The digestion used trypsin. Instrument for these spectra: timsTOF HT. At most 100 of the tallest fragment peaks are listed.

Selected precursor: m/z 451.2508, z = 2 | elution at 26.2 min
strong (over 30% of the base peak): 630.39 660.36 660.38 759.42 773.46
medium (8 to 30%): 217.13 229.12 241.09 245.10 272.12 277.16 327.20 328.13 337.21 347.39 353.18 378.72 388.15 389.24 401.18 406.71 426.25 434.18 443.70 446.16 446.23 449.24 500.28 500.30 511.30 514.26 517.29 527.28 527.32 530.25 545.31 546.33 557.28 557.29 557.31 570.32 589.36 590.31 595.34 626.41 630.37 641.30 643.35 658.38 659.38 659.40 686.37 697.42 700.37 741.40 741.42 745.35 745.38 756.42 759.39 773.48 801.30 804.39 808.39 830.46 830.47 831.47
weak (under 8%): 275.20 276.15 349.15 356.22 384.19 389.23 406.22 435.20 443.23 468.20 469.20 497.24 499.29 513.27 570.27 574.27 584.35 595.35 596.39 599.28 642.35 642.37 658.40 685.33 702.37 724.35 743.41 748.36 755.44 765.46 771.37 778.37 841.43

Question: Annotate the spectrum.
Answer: 276.15 y2, 389.24 y3, 517.29 y4, 630.39 y5, 759.42 y6, 830.46 y7, 272.12 b3, 513.27 b5, 499.29 y4-H2O, 500.28 y4-NH3, 741.42 y6-H2O

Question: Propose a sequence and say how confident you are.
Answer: AAELQIEK (almost certain)

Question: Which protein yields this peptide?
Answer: Tetratricopeptide repeat protein (NEF87_004034, A0ABY6HYW2), residues 1621 to 1628.